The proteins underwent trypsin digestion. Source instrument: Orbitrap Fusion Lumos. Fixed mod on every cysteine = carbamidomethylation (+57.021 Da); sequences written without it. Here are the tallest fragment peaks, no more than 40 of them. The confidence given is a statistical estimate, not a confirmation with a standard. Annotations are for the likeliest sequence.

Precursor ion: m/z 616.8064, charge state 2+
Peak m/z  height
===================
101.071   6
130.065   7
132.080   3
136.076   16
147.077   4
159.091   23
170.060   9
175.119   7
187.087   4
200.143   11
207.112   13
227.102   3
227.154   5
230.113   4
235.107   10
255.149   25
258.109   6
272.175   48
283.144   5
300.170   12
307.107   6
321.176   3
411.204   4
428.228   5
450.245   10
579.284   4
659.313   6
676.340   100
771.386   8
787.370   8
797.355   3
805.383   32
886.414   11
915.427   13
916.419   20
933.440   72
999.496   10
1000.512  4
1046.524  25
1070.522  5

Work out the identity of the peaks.
175.12 y1
450.25 y3
579.28 y4
676.34 y5
805.38 y6
933.44 y7
1046.52 y8
300.17 b2
428.23 b3
659.31 y5-NH3
787.37 y6-H2O
915.43 y7-H2O
916.42 y7-NH3
411.20 b3-NH3
272.18 a2
227.10 int EP
230.11 int QE-CO
258.11 int QE
101.07 imm Q
159.09 imm W

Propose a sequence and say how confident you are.
WLQEPEFQR (99%)

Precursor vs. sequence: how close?
m/z (calc) = 616.8066; error = -0.3 ppm.

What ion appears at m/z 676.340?
The peak at m/z 676.340 belongs to y5, i.e. the last 5 residues (PEFQR), charge 1+.

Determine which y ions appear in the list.
y1, y3, y4, y5, y6, y7 and y8.

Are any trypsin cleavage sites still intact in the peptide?
It has none.